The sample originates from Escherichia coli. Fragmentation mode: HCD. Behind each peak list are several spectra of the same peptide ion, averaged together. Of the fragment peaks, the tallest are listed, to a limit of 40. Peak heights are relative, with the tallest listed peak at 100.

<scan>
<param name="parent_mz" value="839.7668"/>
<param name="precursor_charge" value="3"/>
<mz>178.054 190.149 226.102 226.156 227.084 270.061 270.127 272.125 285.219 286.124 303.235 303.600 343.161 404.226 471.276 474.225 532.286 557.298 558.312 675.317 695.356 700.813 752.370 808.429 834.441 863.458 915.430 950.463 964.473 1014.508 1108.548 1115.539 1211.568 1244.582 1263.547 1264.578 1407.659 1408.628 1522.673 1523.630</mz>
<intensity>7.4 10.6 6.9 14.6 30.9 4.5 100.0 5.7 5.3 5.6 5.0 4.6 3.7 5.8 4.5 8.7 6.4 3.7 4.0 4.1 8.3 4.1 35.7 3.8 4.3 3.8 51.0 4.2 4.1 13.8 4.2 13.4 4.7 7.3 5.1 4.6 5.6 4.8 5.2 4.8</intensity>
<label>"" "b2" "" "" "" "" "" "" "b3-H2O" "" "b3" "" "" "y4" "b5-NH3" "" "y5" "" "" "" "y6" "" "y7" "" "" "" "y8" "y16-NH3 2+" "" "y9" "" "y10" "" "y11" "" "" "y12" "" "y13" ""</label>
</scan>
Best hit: GK[Label:2H(4)]IANLFDK[Label:2H(4)]DYETVYGYQTAGR
Assignment confidence: confident, 99%
Chemical formula: C113H161[2H]8N29O36; Theoretical neutral mass: 2516.2787 Da; Matched intensity: 42%; Organism: Escherichia coli; Residues the ladder does not order: G1-K2, A4-K9, T19-R22